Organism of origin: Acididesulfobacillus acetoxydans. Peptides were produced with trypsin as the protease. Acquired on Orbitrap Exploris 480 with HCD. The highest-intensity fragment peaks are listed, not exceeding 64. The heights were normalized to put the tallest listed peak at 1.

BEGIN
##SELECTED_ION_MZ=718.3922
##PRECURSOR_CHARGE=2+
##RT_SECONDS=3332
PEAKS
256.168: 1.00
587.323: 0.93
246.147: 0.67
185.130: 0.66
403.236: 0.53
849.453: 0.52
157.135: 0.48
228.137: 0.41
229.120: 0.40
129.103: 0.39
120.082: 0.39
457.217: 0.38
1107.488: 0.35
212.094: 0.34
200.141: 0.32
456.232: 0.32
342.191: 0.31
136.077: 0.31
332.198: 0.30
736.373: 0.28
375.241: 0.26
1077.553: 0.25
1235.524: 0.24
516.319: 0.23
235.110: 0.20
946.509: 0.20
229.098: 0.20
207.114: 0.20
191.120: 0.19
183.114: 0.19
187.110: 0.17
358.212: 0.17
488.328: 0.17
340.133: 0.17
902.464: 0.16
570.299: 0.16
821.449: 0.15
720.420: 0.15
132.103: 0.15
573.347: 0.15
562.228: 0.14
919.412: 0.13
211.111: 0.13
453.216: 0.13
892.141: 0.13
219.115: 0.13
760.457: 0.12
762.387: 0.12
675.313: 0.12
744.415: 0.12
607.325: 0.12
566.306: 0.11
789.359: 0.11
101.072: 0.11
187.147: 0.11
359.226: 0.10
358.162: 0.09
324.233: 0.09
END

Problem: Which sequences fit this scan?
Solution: ALAFLGFEPMLNL
Confidence: 0.99

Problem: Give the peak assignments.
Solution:
120.08	imm F
132.10	y1
157.14	a2
185.13	b2
191.12	internal AF-CO
219.12	internal AF
228.14	y2-H2O
229.12	y2-NH3
246.15	y2
256.17	b3
332.20	internal LAF
359.23	y3
375.24	a4
403.24	b4
456.23	internal PMLN
488.33	a5
516.32	b5
570.30	y5-NH3
573.35	b6
587.32	y5
720.42	b7
849.45	b8
902.46	y8-H2O
946.51	b9
1077.55	b10

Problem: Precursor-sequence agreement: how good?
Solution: Expected m/z 718.3863; deviation +8.2 ppm.

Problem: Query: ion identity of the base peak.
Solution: The peak at m/z 256.168 is b3: the first 3 residues (ALA), charge 1+.